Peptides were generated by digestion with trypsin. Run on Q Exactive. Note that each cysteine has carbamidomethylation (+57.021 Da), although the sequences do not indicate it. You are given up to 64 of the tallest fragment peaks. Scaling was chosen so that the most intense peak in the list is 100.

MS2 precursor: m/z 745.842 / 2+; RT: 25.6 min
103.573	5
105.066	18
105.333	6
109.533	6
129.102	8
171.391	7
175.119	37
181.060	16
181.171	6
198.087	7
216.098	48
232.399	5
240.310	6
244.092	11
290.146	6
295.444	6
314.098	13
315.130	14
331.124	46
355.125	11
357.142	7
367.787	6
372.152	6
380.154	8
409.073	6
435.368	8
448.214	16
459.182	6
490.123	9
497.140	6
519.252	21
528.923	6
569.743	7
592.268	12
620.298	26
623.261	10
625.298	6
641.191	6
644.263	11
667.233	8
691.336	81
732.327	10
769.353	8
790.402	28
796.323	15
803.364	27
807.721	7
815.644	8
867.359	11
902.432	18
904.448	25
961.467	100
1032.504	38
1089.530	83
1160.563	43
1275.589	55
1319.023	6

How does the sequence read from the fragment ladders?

The precursor at m/z 745.842 with charge 2+ has a neutral mass of 1489.669 Da.

From a start of water plus a proton (19.018), the y ions read from the C-terminal end:
y1 175.119: +156.101 = R
y2 290.146: +115.027 = D
y4 448.214: +158.068 = a gap that could be A + S, or G + T
y5 519.252: +71.038 = A
y6 620.298: +101.046 = T
y7 691.336: +71.038 = A
y8 790.402: +99.066 = V
y9 904.448: +114.046 = N
y10 961.467: +57.019 = G
y11 1032.504: +71.037 = A
y12 1089.530: +57.026 = G
y13 1160.563: +71.033 = A
y14 1275.589: +115.026 = D
Beyond the last y ion, up to the whole peptide (MH+): 215.09 = a gap that could be N + T, or Q + S

b ions, from the N-terminus, starting at a proton (1.007):
b2 216.098: +215.091 = a gap that could be N + T, or Q + S
b3 331.124: +115.026 = D
b 459.182: +128.058 = a gap that could be Q, or A + G

Partial sequence: <gap 215.091>DAGAGNVATA<gap 158.068>DR.

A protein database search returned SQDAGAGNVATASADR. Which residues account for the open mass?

215.091 = SQ (calculated 215.091)
158.068 = SA (calculated 158.069)
Calculated mass 1489.676 Da; observed 1489.669 Da.

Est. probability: 0.99
Fragment ions: {"175.119": "y(1)", "290.146": "y(2)", "448.214": "y(4)", "519.252": "y(5)", "620.298": "y(6)", "691.336": "y(7)", "790.402": "y(8)", "904.448": "y(9)", "961.467": "y(10)", "1032.504": "y(11)", "1089.530": "y(12)", "1160.563": "y(13)", "1275.589": "y(14)", "216.098": "b(2)", "331.124": "b(3)", "459.182": "b(5)", "198.087": "b(2)-H2O", "314.098": "b(3)-NH3", "244.092": "internal QD", "315.130": "internal QDA", "372.152": "internal QDAG"}